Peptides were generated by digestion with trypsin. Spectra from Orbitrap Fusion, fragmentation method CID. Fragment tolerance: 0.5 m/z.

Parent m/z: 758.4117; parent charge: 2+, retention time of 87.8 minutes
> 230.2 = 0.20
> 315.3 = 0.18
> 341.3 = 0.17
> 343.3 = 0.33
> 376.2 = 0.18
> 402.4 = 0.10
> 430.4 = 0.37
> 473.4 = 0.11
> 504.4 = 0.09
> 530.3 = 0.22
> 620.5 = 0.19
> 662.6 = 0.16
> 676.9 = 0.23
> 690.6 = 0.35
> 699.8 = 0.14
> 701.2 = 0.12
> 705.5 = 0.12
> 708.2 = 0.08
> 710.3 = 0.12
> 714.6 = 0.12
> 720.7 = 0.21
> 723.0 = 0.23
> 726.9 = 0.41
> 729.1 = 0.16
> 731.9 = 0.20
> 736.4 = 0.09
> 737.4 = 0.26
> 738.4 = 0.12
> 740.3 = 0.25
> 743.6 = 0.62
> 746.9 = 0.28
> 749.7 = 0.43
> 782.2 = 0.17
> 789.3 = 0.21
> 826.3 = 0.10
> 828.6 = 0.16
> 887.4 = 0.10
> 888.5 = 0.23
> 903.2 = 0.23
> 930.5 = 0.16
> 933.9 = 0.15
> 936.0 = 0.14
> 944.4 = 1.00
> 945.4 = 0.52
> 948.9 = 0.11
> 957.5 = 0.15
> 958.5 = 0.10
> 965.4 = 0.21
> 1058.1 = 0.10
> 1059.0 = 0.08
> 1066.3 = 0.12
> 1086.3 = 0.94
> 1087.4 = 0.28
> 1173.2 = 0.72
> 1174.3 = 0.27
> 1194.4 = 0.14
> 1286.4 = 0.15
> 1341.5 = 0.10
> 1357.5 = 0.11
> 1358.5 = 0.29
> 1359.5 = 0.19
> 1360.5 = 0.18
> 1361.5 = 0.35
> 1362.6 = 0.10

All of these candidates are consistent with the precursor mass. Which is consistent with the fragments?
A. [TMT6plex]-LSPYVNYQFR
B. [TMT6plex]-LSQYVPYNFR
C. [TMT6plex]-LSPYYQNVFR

Answer A: [TMT6plex]-LSPYVNYQFR. The number of matched b and y ions is 12 for A, 7 for B and 8 for C.

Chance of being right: 99%
Peak labels: 726.9 (y5), 826.3 (y6), 1086.3 (y8), 1173.2 (y9), 343.3 (b1), 430.4 (b2), 789.3 (b5), 903.2 (b6), 1066.3 (b7), 1194.4 (b8), 1341.5 (b9), 1087.4 (y8 iso1), 1174.3 (y9 iso1)